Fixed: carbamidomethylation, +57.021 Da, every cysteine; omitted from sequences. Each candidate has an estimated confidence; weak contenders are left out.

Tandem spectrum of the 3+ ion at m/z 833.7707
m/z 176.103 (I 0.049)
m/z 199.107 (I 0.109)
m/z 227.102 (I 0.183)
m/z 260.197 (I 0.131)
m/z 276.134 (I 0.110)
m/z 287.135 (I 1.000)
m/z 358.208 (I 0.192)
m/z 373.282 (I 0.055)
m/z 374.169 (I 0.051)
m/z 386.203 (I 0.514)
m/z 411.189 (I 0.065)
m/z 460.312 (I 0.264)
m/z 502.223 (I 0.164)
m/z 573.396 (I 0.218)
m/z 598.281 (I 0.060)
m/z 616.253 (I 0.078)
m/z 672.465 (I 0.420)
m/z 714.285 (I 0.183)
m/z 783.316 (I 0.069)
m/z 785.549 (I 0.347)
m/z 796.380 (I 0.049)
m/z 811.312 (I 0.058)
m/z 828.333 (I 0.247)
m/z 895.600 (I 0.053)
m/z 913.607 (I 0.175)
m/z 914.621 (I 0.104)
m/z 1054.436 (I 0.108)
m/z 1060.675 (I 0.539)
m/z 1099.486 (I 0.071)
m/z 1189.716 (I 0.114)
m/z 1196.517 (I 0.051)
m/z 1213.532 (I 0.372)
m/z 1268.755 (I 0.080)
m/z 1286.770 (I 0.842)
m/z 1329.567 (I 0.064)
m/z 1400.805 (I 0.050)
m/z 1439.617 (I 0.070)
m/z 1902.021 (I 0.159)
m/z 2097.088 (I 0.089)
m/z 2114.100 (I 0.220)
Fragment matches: y2 +IK 260.20 | y3 +I 373.28 | y4 +S 460.31 | y5 +L 573.40 | y6 +V 672.47 | y7 +I 785.55 | y8 +Q 913.61 | y9 +F 1060.68 | y10 +E 1189.72 | y11 +P 1286.77 | y12 +N 1400.81 | y17 1902.02 | y19 +PD 2114.10 | b3 +TGQ 287.14 | b4 +V 386.20 | b6 +PD 598.28 | b8 +PT 796.38 | b11 +STD 1099.49 | b12 +N 1213.53 | b14 +PE 1439.62 | y8-H2O 895.60 | y11-H2O 1268.76 | y19-NH3 2097.09 | a4 358.21 | internal PT 199.11 | internal PE 227.10 | internal FQ 276.13 | internal PEF 374.17 | internal PDPT 411.19 | internal PTSTDN 616.25
Best hit: TGQVPDPTSTDNPEFQIVLSIIK (very strong)
PTMs: none | Monoisotopic mass: 2498.2904 Da | Share of listed intensity explained: 86% | Backbone bonds with an ion: 15 of 22 | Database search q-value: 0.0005 | Precursor neutral mass: 2498.290 Da

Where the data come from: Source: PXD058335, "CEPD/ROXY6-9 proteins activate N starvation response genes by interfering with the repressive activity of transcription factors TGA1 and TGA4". organism=Arabidopsis thaliana. The sample: strain: Col-0; material: root; treatment: biotin 150 µM, 1 h; extract: streptavidin pull-down of biotinylated proteins. Digest: trypsin. The peptides were measured on Q Exactive HF. Charge deconvolution was applied to those fragments whose charge was readable.